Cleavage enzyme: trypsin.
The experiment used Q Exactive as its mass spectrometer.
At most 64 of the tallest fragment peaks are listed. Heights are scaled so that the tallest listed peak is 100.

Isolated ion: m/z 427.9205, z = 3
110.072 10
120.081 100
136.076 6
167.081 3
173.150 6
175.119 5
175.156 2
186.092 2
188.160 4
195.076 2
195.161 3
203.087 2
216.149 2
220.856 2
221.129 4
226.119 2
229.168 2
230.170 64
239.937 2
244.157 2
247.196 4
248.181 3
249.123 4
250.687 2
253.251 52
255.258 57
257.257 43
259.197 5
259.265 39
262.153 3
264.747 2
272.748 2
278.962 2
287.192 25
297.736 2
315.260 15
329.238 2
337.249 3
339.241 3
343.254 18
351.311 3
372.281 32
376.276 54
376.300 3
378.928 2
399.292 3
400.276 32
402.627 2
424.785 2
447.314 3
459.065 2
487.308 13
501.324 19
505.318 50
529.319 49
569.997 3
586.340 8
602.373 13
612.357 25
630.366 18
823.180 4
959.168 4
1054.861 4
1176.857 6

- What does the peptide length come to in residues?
  7 residues.

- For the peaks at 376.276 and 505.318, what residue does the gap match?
  Between the peaks lies a gap of 129.042, matching glutamate (E), for which the residue mass is 129.043.

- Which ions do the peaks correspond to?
    376.276 y1 +K[TMT6plex]
  505.318 y2 +E
  287.192 b1 +[TMT6plex]-G
  400.276 b2 +I
  529.319 b3 +E
  630.366 b4 +T
  487.308 y2-H2O
  244.157 y2-H2O++
  612.357 b4-H2O
  259.197 a1
  372.281 a2
  501.324 a3
  602.373 a4
  221.129 int(TF-CO)
  249.123 int(TF)
  120.081 imm(F)
  230.170 tag ion

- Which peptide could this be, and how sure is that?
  {"[TMT6plex]-GIETFEK[TMT6plex]": "98%"}

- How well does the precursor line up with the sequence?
  The theoretical m/z is 427.9200, which gives an error of +1.1 ppm.

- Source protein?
  VOC domain-containing protein (KIW84_046429, A0A9D4XQY0, Pisum sativum), residues 123 to 129.

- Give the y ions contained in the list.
  y1 and y2.

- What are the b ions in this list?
  b1, b2, b3 and b4.